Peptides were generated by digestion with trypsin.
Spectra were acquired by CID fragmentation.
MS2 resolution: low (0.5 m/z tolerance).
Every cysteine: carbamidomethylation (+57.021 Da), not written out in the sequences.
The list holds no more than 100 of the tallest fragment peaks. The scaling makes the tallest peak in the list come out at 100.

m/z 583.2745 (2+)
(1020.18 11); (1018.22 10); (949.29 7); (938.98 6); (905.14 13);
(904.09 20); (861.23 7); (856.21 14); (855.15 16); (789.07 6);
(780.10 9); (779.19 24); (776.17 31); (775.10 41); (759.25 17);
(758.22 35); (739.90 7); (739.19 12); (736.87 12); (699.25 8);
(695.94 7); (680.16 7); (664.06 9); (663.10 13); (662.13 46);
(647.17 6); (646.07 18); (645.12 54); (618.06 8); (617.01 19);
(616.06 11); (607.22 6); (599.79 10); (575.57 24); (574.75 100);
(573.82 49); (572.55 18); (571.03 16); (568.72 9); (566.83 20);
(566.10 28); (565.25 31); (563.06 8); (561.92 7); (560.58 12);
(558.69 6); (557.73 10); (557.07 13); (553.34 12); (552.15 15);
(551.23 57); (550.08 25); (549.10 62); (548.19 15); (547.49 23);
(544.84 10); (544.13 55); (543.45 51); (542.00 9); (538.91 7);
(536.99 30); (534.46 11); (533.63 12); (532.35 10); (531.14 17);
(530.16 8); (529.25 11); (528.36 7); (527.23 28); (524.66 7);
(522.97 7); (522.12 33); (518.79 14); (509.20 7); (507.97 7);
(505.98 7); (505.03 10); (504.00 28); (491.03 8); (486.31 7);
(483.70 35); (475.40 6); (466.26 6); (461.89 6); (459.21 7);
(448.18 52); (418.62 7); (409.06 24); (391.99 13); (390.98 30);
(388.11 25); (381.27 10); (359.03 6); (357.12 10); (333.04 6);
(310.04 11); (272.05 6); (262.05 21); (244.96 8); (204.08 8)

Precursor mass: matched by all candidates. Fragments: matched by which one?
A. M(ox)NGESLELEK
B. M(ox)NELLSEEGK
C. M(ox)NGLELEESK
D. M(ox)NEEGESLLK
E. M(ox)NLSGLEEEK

Final answer: B, M(ox)NELLSEEGK. Matched b and y ions per candidate: 4 for A, 13 for B, 3 for C, 7 for D and 7 for E.

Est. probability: 0.99
Ions assigned: 204.08 (y(2)), 244.96 (b(2)-17), 262.05 (b(2)), 333.04 (y(3)), 388.11 (y(7)^2+), 390.98 (b(3)), 504.00 (b(4)), 505.03 (b(4) M+1), 549.10 (y(5)), 550.08 (y(5) M+1), 573.82 (precursor-18^2+), 662.13 (y(6)), 663.10 (y(6) M+1), 758.22 (y(7)-17), 759.25 (y(7)-17 M+1), 775.10 (y(7)), 1018.22 (y(9))